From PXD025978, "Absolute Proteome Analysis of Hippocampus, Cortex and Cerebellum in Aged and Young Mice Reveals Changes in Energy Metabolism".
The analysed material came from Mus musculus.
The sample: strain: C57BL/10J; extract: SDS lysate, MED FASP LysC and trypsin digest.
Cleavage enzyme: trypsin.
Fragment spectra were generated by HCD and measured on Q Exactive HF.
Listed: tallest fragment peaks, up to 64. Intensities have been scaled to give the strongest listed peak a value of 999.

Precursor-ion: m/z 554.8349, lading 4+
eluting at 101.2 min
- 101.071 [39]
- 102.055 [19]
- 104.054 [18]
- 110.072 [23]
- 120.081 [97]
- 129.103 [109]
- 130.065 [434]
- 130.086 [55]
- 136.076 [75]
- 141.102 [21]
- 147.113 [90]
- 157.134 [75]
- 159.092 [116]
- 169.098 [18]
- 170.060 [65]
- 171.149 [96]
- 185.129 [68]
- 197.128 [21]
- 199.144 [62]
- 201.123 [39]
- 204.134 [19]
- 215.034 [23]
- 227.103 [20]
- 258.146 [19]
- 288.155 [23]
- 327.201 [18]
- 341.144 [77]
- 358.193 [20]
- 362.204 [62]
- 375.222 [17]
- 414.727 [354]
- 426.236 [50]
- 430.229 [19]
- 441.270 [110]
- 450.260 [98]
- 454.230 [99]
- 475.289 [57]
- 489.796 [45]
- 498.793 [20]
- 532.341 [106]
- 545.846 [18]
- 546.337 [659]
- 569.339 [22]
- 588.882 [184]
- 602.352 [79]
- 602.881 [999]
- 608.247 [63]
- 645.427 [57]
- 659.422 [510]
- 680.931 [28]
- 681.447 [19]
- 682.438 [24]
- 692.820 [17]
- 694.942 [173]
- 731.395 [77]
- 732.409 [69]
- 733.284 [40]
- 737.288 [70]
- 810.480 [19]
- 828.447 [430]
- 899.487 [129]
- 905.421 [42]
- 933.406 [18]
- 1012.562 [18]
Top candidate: RELRNLVPLLLAPENLVEK
Confidence: secure, 99%
PTMs: none; Molecular formula: C100H174N28O28; Calculated monoisotopic mass: 2215.3052 Da; Matched intensity: 66%; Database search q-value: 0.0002; Organism: Mus musculus; Measured neutral mass: 2215.310 Da; Stretches of unproven order: R1-V7, N15-L16, V17-E18
Fragment matches: E immonium 102.055, y1-H2O 129.103, y1-NH3 130.086, internal-AP-CO 141.102, y1 147.113, internal-LA-CO 157.134, internal-AP 169.098, internal-LA 185.129, internal-VP 197.128, internal-PE 227.103, y2-H2O 258.146, internal-NLV 327.201, internal-PEN 341.144, y3 375.222, y7^2+ 414.727, b7^2+ 441.270, internal-PENL 454.230, b8^2+ 489.796, b9^2+ 546.337, y5 602.352, b10^2+ 602.881, b11^2+ 659.422, b12^2+ 694.942, y6 731.395, y7 828.447, y8 899.487, y9 1012.562